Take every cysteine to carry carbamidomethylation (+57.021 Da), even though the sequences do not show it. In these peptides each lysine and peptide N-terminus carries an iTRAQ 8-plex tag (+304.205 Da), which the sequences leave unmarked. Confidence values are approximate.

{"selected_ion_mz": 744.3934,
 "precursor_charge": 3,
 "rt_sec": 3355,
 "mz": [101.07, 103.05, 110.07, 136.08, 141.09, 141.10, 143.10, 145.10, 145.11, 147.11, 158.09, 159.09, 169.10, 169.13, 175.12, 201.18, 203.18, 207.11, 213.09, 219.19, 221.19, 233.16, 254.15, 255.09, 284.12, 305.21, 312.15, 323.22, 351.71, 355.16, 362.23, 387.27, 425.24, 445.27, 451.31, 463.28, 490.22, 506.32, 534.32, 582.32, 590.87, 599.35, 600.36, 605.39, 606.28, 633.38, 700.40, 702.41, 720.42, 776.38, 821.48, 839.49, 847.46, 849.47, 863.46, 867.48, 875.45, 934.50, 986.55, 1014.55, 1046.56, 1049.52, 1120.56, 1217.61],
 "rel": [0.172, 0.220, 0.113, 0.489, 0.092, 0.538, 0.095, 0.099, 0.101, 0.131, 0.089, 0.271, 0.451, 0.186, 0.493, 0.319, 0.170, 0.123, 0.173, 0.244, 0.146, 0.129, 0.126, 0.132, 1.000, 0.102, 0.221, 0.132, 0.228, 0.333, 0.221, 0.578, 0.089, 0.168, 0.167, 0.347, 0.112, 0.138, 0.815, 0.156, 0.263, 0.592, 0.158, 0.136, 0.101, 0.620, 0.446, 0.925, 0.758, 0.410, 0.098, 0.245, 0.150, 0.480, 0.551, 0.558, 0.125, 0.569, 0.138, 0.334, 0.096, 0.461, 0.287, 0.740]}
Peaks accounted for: y1 175.12, y3 387.27, y5 599.35, y6 700.40, y7 863.46, y8 934.50, y9 1049.52, y10 1120.56, y11 1217.61, b1 362.23, b2 463.28, b3 534.32, b4 633.38, b5 720.42, b6 867.48, b7 1014.55, y1-NH3 158.09, y5-NH3 582.32, b2-H2O 445.27, b5-H2O 702.41, b6-H2O 849.47, a3 506.32, a4 605.39, a6 839.49, int PA-CO 141.10, int PA 169.10, int PD 213.09, int PAD 284.12, int PDV 312.15, int PADA 355.16, int PDVI 425.24, Y immonium 136.08, whole tag 305.21
First choice: GTAVSFFPADAYTPDVIR 99%
Formula: C96[13C]7H155N24[15N]O30
Error: +0.3 ppm
Share of listed intensity explained: 74%
Cleavages seen: 15 of 17
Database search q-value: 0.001
From protein: RNA helicase (PCOR1329_LOCUS36032, A0ABN9T6G5)
Location: 541-558
Measured neutral mass: 2230.158 Da
Residues the ladder does not order: P14-D15, V16-I17

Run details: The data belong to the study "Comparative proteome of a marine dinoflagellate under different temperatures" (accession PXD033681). The sample was sourced from Prorocentrum donghaiense. Recorded for this sample: material: cells; medium: K medium in filtered seawater (30 psu); itraq mix: 19, 22, 25 and 28 °C, two biological replicates each. The proteins underwent trypsin digestion. Data were collected with HCD fragmentation on Q Exactive.